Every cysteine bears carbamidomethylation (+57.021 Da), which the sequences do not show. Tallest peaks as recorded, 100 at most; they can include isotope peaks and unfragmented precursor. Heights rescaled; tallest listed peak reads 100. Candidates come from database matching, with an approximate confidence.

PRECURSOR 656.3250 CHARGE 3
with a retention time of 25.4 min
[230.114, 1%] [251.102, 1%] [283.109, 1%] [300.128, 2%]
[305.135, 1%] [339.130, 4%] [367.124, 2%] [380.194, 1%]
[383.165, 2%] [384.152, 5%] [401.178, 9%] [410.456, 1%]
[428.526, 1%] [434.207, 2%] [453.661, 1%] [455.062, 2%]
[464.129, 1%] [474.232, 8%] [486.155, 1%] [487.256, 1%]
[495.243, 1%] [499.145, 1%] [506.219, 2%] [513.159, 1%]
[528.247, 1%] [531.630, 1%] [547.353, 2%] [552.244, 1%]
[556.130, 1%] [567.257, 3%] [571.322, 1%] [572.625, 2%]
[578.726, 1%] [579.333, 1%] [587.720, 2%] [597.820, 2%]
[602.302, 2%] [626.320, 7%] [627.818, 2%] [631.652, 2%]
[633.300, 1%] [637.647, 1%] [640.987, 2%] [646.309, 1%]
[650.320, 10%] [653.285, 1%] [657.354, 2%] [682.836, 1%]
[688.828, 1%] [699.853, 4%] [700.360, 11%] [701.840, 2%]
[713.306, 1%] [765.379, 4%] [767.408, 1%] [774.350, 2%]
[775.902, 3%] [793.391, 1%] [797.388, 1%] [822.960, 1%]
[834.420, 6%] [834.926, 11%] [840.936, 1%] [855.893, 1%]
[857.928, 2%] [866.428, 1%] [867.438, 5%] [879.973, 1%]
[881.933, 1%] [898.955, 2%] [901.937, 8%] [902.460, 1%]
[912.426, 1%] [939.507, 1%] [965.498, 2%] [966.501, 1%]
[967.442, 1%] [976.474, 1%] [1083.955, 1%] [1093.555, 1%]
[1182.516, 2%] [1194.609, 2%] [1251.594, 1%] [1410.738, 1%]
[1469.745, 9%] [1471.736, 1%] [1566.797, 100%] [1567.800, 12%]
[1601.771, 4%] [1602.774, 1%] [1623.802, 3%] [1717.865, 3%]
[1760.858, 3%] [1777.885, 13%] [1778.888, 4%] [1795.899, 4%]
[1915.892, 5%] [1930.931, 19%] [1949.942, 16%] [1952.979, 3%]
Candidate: GNQTPAFGTQVTYKPSDR [almost certain]
Precursor error: -0.7 ppm
Matched intensity: 56%
Cleavages seen: 12 of 17
Source protein: Putative beta-barrel porin-2, OmpL-like. bbp2 (SAMN05444388_11316, A0A1M5U5X5)
Species: Flavobacterium johnsoniae
Order not fixed by the main ion series: G1-N2, Y13-K14, P15-R18
Assignments: int(QT) 230.114 | b3-NH3 283.109 | b3 300.128 | b4-H2O 383.165 | b4-NH3 384.152 | b4 401.178 | y4 474.232 | b6-NH3 552.244 | y10 2+ 597.820 | y11 2+ 626.320 | parent-H2O 3+ 650.320 | y12 2+ 699.853 | y6 765.379 | y15 2+ 834.420 | y15 2+ isotope 834.926 | y7 866.428 | y8 965.498 | y8 isotope 966.501 | y9 1093.555 | y10 1194.609 | y13 1469.745 | y14 1566.797 | y14 isotope 1567.800 | y16-H2O 1777.885 | y16-H2O isotope 1778.888 | y16 1795.899

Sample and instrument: The sample derives from Flavobacterium johnsoniae. Membranes pelleted by ultracentrifugation, inner membrane solubilized with N-lauroylsarcosine; FASP trypsin digestion; nanoElute2 60 min gradient, C18 25 cm column; timsTOF Pro PASEF; PEAKS label-free quantification. The peptides result from digestion with trypsin. Instrument = timsTOF Pro.